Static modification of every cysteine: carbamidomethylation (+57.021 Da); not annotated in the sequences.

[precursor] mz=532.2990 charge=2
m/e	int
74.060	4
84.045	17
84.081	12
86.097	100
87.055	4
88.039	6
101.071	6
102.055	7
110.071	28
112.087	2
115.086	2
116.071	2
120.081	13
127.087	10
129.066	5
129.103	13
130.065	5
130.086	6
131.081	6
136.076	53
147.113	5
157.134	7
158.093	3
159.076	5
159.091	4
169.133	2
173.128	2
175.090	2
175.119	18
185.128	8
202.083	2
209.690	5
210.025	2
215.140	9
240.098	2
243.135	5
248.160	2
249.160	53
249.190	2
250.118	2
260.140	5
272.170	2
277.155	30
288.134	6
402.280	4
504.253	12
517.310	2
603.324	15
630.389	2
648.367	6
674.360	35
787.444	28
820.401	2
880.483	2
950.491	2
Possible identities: {"IYIAVNSGAR": "secure"}
Modifications: none
Chemical formula: C47H78N14O14
Monoisotopic mass: 1062.5822 Da
Precursor error: +1.2 ppm
Bond coverage: 5 of 9
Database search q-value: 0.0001
Observed mass: 1062.583 Da
Order not fixed by the main ion series: I1-Y2, N6-A9
Peak assignments: 86.10 is imm. L/I | 87.06 is imm. N | 101.07 is GA-CO internal | 112.09 is imm. R-NH3 | 129.07 is GA internal | 136.08 is imm. Y | 157.13 is IA-CO internal | 158.09 is y(1)-NH3 | 175.12 is y(1) | 185.13 is IA internal | 202.08 is NS internal | 249.16 is a(2) | 277.16 is b(2) | 504.25 is y(5) | 603.32 is y(6) | 674.36 is y(7) | 787.44 is y(8)

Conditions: Organism: Toxoplasma gondii RH. Experimental condition: strain: RH; material: tachyzoites (purified from human foreskin fibroblasts); treatment: biotin 160 µM; time: 18 h; medium: D10 medium on human foreskin fibroblasts; extract: streptavidin pull-down of biotinylated proteins, on-bead trypsin digest. Digested with trypsin. Run on Q Exactive.